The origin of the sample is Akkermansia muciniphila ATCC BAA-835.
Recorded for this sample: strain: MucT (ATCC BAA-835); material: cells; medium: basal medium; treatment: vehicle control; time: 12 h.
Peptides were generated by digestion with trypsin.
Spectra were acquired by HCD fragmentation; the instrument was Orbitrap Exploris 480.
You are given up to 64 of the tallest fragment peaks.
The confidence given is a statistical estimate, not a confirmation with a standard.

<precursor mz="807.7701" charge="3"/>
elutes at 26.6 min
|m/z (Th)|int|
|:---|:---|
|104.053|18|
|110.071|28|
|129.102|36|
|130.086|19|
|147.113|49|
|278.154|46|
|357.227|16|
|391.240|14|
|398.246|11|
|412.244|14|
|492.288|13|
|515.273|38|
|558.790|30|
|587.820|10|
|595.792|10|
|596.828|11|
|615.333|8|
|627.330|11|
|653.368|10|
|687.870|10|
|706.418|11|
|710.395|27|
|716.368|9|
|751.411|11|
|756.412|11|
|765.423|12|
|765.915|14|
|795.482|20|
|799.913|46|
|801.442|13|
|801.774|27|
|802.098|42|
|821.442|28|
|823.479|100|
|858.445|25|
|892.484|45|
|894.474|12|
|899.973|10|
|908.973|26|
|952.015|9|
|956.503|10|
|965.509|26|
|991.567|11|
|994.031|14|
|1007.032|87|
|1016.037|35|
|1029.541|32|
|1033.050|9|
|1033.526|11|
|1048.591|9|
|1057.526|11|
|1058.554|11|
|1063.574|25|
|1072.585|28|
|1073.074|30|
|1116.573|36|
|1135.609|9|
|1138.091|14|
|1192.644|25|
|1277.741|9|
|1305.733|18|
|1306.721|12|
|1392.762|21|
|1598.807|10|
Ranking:
1. ISRPAQGLPAGSGLSHADTLTLMK, very strong, 99%
Mods: none
Formula: C104H177N31O33S
Monoisotopic mass: 2420.2846 Da
Explained intensity: 86%
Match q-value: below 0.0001
Source protein: Recombination protein RecR (recR, B2UKM6)
Species: Akkermansia muciniphila
Residues whose order the peaks leave open: I1-R3, P4-Q6, P9-A10
Matched peaks:
823.479  b8
1007.032  b21-H2O²⁺
147.113  y1
799.913  y16²⁺
278.154  y2
892.484  y8
802.098  prec-NH3³⁺
515.273  y9²⁺
129.102  y1-H2O
1116.573  y10
1016.037  b21²⁺
1029.541  y9
558.790  y10²⁺
821.442  y7
110.071  imm. H
1072.585  b22²⁺
801.774  prec-H2O³⁺
710.395  b7
908.973  b19²⁺
965.509  b20²⁺
1192.644  b13
858.445  b18²⁺
1063.574  b22-H2O²⁺
1392.762  b15
795.482  a8
130.086  y1-NH3
1305.733  b14
104.053  imm. M
357.227  b3
412.244  b8²⁺
391.240  y3
1138.091  b23²⁺
492.288  y4
765.423  b16²⁺
991.567  b10
706.418  y6
756.412  b16-H2O²⁺
596.828  b13²⁺
899.973  b19-H2O²⁺
956.503  b20-H2O²⁺
653.368  b6
687.870  b15-H2O²⁺
1598.807  y16
587.820  b13-H2O²⁺
1277.741  a14
1033.050  y21²⁺
1048.591  b11
1135.609  b12
615.333  y11²⁺